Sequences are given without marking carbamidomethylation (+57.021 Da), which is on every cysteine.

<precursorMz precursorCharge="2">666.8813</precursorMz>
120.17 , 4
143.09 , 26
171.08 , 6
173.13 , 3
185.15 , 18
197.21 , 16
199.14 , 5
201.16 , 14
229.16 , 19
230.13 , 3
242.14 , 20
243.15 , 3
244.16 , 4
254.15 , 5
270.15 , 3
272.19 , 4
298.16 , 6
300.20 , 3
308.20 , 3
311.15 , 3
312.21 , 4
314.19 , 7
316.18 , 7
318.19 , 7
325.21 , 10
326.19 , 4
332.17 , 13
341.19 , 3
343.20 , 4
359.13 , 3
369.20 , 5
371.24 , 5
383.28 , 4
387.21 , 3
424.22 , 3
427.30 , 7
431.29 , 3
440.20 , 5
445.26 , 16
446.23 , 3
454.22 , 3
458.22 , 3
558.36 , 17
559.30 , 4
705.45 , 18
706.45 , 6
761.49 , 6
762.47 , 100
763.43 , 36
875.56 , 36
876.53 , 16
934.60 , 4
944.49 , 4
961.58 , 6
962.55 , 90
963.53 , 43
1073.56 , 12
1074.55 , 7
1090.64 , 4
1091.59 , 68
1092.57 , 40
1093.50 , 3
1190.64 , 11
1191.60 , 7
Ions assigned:
  185.15 y1
  332.17 y2
  445.26 y3
  558.36 y4
  705.45 y5
  762.47 y6
  875.56 y7
  962.55 y8
  1091.59 y9
  1190.64 y10
  143.09 b2
  242.14 b3
  371.24 b4
  458.22 b5
  314.19 y2-H2O
  427.30 y3-H2O
  944.49 y8-H2O
  1073.56 y9-H2O
  440.20 b5-H2O
  343.20 a4
  120.17 Imm-F
  446.23 y3 13C
  559.30 y4 13C
  706.45 y5 13C
  763.43 y6 13C
  876.53 y7 13C
  963.53 y8 13C
  1092.57 y9 13C
  1191.60 y10 13C
Sequence: AAVESLGFILFR(+10.01) (99%)
Mass error: +0.3 ppm
Source protein: 26S proteasome non-ATPase regulatory subunit 1 (PSMD1, Q99460)
Residues: 617-628
Protein's organism: Homo sapiens
Precursor neutral mass: 1331.748 Da
Residues whose order the peaks leave open: none

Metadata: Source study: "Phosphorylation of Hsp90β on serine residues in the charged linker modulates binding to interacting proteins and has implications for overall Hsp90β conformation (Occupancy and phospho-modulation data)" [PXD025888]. Taxonomy: Homo sapiens. Recorded on Orbitrap Fusion. Expect fragment mass errors of up to 0.5 m/z.